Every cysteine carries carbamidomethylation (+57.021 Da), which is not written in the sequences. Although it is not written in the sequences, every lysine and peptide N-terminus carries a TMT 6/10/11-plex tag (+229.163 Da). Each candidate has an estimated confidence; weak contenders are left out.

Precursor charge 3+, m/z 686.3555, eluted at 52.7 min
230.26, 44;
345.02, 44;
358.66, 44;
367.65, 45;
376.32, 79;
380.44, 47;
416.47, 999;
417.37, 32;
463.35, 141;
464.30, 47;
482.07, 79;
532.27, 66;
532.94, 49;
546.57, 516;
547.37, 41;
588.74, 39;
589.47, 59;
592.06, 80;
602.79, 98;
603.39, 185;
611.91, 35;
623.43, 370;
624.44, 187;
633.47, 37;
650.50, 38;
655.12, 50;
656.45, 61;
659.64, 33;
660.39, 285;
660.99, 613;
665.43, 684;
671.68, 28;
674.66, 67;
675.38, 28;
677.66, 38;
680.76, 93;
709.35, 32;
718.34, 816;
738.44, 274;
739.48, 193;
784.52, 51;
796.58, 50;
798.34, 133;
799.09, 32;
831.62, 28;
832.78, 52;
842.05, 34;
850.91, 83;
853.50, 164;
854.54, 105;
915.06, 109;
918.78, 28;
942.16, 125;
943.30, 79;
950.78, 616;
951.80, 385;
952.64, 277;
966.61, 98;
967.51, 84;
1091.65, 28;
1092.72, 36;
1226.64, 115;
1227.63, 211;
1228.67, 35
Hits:
- KEDMELDDCSK: very strong
Calculated monoisotopic mass: 2056.0425 Da
Share of listed intensity explained: 47%
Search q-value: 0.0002
Protein match: Sarcoplasmic/endoplasmic reticulum calcium ATPase 3 (ATP2A3, Q93084)
Residues: 573-583
Organism: Homo sapiens
Precursor neutral mass: 2056.045 Da
Order not shown by the fragments: K1-D3, M4-E5
Ion assignments:
| m/z | ion |
|---|---|
| 376.32 | y1 |
| 416.47 | b3++ |
| 463.35 | y2 |
| 464.30 | y2 isotope |
| 546.57 | b5++ |
| 602.79 | b6++ |
| 623.43 | y3 |
| 624.44 | y3 isotope |
| 660.39 | b7++ |
| 680.76 | parent-H2O+++ |
| 718.34 | b8++ |
| 738.44 | y4 |
| 798.34 | b9++ |
| 831.62 | b3 |
| 853.50 | y5 |
| 854.54 | y5 isotope |
| 966.61 | y6 |
| 1091.65 | b5 |
| 1226.64 | y8 |

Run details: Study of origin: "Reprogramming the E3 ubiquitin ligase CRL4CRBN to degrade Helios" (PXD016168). The origin of the sample is Homo sapiens. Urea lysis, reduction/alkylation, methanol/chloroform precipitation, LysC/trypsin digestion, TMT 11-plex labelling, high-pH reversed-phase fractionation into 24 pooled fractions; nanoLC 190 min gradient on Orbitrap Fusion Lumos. Sample conditions: run type: fraction series; strain: Jurkat; material: cells; health: T-cell acute lymphoblastic leukemia cell line; time: 4 hours; tmt channels: vehicle (DMSO) x3, ALV1 1 µM, ALV2 1 µM; fraction: 20. Digested with trypsin. Fragmentation by CID; spectra measured on Orbitrap Fusion Lumos. Fragment m/z values are accurate only to about 0.5.